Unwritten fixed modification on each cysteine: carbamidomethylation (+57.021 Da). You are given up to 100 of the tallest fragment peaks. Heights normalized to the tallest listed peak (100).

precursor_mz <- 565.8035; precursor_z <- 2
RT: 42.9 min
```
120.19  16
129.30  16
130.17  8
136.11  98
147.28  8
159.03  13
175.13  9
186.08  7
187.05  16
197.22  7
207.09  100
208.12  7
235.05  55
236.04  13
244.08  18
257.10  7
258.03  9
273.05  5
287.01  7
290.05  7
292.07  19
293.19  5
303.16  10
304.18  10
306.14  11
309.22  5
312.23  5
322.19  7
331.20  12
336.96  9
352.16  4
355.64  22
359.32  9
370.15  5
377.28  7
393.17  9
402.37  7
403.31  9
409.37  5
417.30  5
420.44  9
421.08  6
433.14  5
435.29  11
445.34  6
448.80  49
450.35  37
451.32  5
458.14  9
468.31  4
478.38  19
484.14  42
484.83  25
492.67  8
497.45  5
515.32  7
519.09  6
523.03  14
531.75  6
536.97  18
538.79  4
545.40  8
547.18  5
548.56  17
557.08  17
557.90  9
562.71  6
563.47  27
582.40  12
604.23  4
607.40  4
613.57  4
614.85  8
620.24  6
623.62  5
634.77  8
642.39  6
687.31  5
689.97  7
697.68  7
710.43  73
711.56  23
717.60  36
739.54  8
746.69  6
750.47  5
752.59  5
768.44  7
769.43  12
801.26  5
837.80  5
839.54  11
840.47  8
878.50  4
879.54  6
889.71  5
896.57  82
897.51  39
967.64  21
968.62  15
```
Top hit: YAGEFIFRK, 0.99
Mods: none; Chemical formula: C55H79N13O13; Precursor mass error: +0.4 ppm; Bond coverage: 8 of 8; Taxon: Methylorubrum extorquens; Measured neutral mass: 1129.592 Da
Matched peaks:
* 207.09 = a2
* 896.57 = y7
* 710.43 = y5
* 235.05 = b2
* 448.80 = y7++
* 897.51 = y7 isotope
* 450.35 = y3
* 563.47 = y4
* 711.56 = y5 isotope
* 967.64 = y8
* 292.07 = b3
* 557.08 = prec-H2O++
* 120.19 = immonium F
* 968.62 = y8 isotope
* 839.54 = y6
* 303.16 = y2
* 403.31 = b4-H2O
* 420.44 = y6++
* 147.28 = y1
* 545.40 = y4-H2O
* 879.54 = y7-NH3
* 451.32 = y3 isotope
* 878.50 = y7-H2O

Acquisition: Organism of origin: Methylorubrum extorquens PA1. Experimental condition: strain: PA1; material: bacterial cells; setting: in planta (Arabidopsis thaliana phyllosphere). The proteins had been digested by trypsin. The peptide ions were fragmented by HCD; the mass spectrometer was Orbitrap Fusion. Fragment masses are of low resolution, good to about 0.5 m/z.